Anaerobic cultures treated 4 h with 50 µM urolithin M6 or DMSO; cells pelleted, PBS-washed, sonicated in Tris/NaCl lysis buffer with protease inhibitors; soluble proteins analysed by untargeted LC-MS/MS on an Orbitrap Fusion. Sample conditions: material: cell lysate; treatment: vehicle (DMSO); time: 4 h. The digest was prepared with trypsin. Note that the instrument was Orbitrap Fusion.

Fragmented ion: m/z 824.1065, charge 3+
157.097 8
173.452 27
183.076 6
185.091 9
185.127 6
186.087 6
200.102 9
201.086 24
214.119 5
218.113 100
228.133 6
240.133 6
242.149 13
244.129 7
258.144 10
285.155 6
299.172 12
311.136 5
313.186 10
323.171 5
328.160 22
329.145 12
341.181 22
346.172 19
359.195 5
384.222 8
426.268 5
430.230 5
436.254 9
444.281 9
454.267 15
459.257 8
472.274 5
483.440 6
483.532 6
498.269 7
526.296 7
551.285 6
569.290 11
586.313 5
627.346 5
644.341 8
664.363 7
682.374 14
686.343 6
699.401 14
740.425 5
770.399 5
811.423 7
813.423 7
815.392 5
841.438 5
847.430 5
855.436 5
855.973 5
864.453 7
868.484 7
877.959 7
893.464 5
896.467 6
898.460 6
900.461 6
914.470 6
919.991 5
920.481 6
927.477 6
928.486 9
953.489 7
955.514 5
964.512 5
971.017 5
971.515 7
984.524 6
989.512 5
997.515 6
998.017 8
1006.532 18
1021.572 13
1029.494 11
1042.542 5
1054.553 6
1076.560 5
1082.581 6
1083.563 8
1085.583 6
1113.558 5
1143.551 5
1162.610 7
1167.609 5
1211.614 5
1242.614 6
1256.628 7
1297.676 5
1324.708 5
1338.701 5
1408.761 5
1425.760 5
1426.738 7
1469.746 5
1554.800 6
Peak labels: 157.097: b2, 185.127: internal-AL, 186.087: internal-NA, 200.102: y2-H2O, 201.086: y2-NH3, 214.119: internal-VN, 218.113: y2, 228.133: internal-LN, 240.133: b3-H2O, 242.149: internal-LQ, 244.129: internal-DK, 258.144: b3, 285.155: internal-VNA, 299.172: internal-NAL, 313.186: internal-VVN, 328.160: y3-H2O, 329.145: y3-NH3, 341.181: b4-H2O, 346.172: y3, 359.195: b4, 384.222: internal-VVNA, 430.230: internal-TTLN, 444.281: a5, 454.267: b5-H2O, 459.257: y4, 472.274: b5, 569.290: b6-NH3, 586.313: b6, 644.341: y6, 682.374: b7-NH3, 699.401: b7, 811.423: b8-NH3, 813.423: y15-NH3++, 855.436: b16-H2O++, 864.453: b16++, 877.959: y16-NH3++, 971.017: b18++, 971.515: b18++ iso1, 997.515: b19-H2O++, 998.017: b19-NH3++, 1006.532: b19++, 1054.553: b20-NH3++, 1085.583: y10, 1162.610: b22++
Matches: {"GVTTLNIETLEDVDKVVNALQAQ": 0.99}
Chemical formula: C106H180N28O39
Calculated monoisotopic mass: 2469.2962 Da
Intensity explained: 58%
Protein: Malonyl CoA-acyl carrier protein transacylase (fabD, C0CVZ3)
Protein positions: 286-308
Protein's organism: [Clostridium] asparagiforme